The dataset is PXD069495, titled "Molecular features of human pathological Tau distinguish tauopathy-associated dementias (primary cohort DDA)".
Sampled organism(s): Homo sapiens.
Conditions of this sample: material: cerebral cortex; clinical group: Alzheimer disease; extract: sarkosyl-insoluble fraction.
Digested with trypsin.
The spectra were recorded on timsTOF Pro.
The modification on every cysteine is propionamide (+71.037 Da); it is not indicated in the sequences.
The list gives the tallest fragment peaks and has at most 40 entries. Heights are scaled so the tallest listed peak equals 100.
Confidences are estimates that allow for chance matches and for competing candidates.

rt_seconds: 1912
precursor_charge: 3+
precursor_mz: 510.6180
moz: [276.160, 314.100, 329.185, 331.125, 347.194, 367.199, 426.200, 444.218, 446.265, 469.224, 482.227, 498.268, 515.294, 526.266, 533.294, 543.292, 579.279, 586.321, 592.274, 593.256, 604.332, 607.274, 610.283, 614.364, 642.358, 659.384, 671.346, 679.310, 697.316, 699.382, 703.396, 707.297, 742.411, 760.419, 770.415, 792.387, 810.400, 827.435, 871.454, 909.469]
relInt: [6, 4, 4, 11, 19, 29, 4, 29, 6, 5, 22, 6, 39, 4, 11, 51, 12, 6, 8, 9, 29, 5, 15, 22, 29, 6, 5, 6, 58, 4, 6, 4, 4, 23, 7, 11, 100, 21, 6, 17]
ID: TREGVVQGVASVAEK
Estimated probability: 99%
Calculated monoisotopic mass: 1528.8209 Da
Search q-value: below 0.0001
Protein match: Beta-synuclein (SNCB, Q16143)
Residues: 44-58
Neutral mass: 1528.832 Da
Ions assigned:
- y_2, 276.160
- y_3-H2O, 329.185
- y_3, 347.194
- b_4, 444.218
- y_4, 446.265
- a_5, 515.294
- b_5-NH3, 526.266
- y_5, 533.294
- b_5, 543.292
- y_6-H2O, 586.321
- y_6, 604.332
- a_6, 614.364
- b_6, 642.358
- y_7, 703.396
- y_8-H2O, 742.411
- y_8, 760.419
- b_7, 770.415
- b_8-NH3, 810.400
- b_8, 827.435
- y_9-NH3, 871.454
- b_9-NH3, 909.469